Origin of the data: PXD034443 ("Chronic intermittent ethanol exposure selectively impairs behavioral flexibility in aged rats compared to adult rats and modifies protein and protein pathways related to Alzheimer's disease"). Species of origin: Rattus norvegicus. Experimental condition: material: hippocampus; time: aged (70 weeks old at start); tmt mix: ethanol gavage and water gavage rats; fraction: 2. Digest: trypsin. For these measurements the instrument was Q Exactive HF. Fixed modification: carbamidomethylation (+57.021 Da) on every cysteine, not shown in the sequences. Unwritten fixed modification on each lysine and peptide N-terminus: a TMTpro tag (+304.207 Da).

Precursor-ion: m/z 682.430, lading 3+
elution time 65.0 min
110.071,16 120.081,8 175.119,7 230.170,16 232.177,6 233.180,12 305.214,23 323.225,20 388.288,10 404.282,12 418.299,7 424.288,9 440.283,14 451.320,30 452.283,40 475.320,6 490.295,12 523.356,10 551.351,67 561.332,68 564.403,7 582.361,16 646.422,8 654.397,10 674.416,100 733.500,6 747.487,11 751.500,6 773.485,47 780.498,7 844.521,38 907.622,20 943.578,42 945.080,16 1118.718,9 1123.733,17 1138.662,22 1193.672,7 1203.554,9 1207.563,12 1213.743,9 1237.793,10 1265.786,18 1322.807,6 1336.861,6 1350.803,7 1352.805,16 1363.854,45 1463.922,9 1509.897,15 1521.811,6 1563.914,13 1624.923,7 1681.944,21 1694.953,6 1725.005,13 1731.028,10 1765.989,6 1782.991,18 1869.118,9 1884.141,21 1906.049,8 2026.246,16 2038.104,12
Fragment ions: 451.320 y1, 582.361 y2, 780.498 y4, 1138.662 y7, 404.282 b1, 475.320 b2, 907.622 b3, 1118.718 b5, 1265.786 b6, 1463.922 b8, 551.351 b5-NH3^2, 674.416 b7-NH3^2, 1237.793 a6, 120.081 F immonium, 305.214 whole tag
Proposed sequence: VAKPNFVVMK
Match probability: 99%
Molecular formula: C77[13C]21H164N16[15N]6O21S
Species: Rattus norvegicus